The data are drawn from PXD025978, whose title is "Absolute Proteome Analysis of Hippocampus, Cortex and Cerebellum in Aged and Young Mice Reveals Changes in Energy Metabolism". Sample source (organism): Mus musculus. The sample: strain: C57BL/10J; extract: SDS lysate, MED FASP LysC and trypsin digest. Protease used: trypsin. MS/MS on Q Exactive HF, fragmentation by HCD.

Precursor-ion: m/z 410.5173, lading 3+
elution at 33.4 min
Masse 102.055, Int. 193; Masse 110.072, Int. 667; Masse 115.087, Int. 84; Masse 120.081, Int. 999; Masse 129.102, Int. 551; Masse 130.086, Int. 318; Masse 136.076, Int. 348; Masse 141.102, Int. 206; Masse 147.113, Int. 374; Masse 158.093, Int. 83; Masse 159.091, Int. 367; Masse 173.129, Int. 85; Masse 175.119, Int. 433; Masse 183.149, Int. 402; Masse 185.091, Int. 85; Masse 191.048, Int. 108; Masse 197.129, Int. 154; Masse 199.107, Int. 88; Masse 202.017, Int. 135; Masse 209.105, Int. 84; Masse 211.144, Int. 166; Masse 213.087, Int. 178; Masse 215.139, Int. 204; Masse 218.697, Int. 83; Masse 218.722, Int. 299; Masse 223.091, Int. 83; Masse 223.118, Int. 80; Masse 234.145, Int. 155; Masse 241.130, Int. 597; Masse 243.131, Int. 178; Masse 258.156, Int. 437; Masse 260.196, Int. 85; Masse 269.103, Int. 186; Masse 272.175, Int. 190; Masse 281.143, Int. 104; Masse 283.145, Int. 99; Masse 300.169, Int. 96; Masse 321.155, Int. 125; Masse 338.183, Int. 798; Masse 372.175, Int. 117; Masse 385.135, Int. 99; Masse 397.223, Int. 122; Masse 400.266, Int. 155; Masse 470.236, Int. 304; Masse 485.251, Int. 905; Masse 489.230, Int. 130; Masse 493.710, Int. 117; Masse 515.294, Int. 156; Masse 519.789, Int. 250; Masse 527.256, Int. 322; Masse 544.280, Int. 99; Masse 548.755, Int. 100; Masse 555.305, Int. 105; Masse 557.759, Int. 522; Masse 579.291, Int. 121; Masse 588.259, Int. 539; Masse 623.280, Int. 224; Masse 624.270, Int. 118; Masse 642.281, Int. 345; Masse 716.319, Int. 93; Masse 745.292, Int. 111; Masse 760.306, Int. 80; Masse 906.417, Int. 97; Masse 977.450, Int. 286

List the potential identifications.
1) TRPDGN[+0.9840]CFYR | very high

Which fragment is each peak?
| m/z | ion |
|---|---|
| 120.081 | imm. F |
| 485.251 | y3 |
| 338.183 | y2 |
| 241.130 | b2-NH3 |
| 588.259 | y4 |
| 258.156 | b2 |
| 175.119 | y1 |
| 136.076 | imm. Y |
| 642.281 | b6 |
| 527.256 | b5 |
| 470.236 | b4 |
| 243.131 | y3 2+ |
| 213.087 | int PD |
| 321.155 | y2-NH3 |
| 624.270 | b6-H2O |
| 745.292 | b7 |
| 385.135 | int PDGN[+0.9840] |
| 185.091 | int PD-CO |
| 158.093 | y1-NH3 |
| 760.306 | y6 |

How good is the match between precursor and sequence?
Calculated m/z 410.5171 implies an error of +0.5 ppm.

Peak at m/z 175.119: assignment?
Peak m/z 175.119 -> y1: the last residue (R), charge 1+.

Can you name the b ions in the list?
b2, b4, b5, b6 and b7.

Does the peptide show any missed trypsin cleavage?
None present.